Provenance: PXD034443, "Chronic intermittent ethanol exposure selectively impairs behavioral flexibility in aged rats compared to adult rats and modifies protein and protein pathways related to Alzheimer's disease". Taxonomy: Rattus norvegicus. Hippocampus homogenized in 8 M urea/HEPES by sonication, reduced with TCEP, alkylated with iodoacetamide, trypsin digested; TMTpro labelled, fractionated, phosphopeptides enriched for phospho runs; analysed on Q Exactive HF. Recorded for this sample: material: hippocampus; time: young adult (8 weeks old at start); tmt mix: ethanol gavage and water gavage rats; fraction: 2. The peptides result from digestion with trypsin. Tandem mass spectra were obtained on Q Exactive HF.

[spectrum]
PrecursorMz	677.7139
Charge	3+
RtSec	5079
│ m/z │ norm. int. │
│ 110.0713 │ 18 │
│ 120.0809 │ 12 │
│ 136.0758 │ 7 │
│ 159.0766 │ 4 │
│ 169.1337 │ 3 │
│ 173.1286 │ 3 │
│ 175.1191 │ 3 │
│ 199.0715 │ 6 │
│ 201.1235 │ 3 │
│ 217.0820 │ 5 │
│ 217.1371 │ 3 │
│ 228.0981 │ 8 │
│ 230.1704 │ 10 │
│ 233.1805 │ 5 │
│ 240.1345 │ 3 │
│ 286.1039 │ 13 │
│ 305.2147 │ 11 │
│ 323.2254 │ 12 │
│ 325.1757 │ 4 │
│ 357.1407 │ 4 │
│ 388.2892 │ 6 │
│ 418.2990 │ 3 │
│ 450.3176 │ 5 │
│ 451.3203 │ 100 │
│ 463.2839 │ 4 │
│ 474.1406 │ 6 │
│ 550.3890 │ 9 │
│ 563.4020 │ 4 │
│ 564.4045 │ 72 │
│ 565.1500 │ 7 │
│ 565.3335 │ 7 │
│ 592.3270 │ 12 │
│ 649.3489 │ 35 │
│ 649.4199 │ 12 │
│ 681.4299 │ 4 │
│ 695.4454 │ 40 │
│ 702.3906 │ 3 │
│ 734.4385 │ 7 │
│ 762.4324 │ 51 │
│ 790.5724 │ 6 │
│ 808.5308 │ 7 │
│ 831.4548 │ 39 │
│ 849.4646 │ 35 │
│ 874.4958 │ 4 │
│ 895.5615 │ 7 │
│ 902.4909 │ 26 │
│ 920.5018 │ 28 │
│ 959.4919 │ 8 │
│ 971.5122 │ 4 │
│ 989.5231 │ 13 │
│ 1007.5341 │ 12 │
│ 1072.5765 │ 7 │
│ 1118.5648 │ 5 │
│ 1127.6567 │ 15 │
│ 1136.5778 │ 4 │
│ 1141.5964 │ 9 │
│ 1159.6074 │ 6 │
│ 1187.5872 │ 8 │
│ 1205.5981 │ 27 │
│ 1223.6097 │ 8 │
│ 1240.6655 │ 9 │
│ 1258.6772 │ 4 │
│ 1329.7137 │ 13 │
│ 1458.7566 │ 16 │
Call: [TMTpro]-GTEGLSASESLMLK[TMTpro] (confidence 99%)
Modified residues: a TMTpro tag on the N-terminus and a TMTpro tag on K14
Molecular formula: C75[13C]14H153N17[15N]4O29S
Precursor mass error: -0.8 ppm
Matched intensity: 67%
Bond coverage: 12 of 13
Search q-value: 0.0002
Protein match: RCR-type E3 ubiquitin transferase (Mycbp2, A0A8I6A2N3)
Location: 2951-2964
Order not fixed by the main ion series: G1-T2
Fragment matches: int SA 159.08; int LS-CO 173.13; int SE-H2O 199.07; int LS 201.12; int SE 217.08; tag ion 305.21; y1 451.32; b2 463.28; y2 564.40; b3 592.33; b4 649.35; y3 695.45; a5 734.44; b5 762.43; y4 808.53; b6-H2O 831.45; b6 849.46; y5 895.56; b7-H2O 902.49; b7 920.50; b8-H2O 989.52; b8 1007.53; b9-H2O 1118.56; b9 1136.58; b10-H2O 1205.60; b10 1223.61